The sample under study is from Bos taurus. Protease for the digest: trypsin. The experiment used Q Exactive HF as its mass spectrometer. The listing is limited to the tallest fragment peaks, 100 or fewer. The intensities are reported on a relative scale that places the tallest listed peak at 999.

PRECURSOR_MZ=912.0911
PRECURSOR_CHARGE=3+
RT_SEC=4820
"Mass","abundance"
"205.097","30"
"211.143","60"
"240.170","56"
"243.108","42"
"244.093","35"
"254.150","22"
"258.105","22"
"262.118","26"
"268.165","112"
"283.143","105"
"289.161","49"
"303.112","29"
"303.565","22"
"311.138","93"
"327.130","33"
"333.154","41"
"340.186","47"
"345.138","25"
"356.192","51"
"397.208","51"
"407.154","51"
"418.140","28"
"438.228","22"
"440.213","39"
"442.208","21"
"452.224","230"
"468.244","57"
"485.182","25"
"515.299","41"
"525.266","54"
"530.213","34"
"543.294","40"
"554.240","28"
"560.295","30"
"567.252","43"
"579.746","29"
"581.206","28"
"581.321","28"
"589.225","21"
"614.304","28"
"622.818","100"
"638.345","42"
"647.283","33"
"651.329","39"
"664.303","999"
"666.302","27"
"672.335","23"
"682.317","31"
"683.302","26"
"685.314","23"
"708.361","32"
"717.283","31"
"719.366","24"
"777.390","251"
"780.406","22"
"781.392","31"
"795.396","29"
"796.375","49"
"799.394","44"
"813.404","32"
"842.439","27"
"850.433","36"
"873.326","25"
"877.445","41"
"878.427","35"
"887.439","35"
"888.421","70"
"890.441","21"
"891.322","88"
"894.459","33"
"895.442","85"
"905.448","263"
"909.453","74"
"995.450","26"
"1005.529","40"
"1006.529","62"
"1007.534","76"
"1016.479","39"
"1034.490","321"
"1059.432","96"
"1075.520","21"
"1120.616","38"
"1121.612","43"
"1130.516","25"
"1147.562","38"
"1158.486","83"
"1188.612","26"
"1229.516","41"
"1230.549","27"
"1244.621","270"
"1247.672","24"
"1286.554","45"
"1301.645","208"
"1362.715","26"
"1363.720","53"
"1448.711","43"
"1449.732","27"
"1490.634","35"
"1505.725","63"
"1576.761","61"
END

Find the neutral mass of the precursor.
2733.251 Da, i.e. (m/z − 1.00728) × 3.

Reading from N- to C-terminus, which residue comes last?
Arginine [R].

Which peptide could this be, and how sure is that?
  YFYDQC[+71.0371]PAVAGFGPIEQLPDYNR: 99%

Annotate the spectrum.
289.161 y2, 452.224 y3, 567.252 y4, 664.303 y5, 777.390 y6, 905.448 y7, 1034.490 y8, 1147.562 y9, 1244.621 y10, 622.818 y10^2, 1301.645 y11, 651.329 y11^2, 1448.711 y12, 1505.725 y13, 1576.761 y14, 311.138 b2, 589.225 b4, 717.283 b5, 891.322 b6, 1059.432 b8, 1158.486 b9, 1229.516 b10, 1286.554 b11, 1490.634 b13, 647.283 y5-NH3, 887.439 y7-H2O, 888.421 y7-NH3, 1016.479 y8-H2O, 614.304 y10-NH3^2, 873.326 b6-H2O, 283.143 a2, 205.097 int. GF, 211.143 int. PI, 244.093 int. DQ, 258.105 int. EQ, 262.118 int. GFG, 268.165 int. PAV, 303.112 int. QC[+71.0371], 333.154 int. AGFG, 340.186 int. PIE, 397.208 int. GPIE, 407.154 int. YDQ, 418.140 int. DQC[+71.0371], 442.208 int. C[+71.0371]PAV, 468.244 int. PIEQ, 543.294 int. PAVAGF

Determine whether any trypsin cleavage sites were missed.
No missed cleavages.

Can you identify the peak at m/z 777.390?
The signal at m/z 777.390 is annotated y6: the last 6 residues (LPDYNR), charge 1+.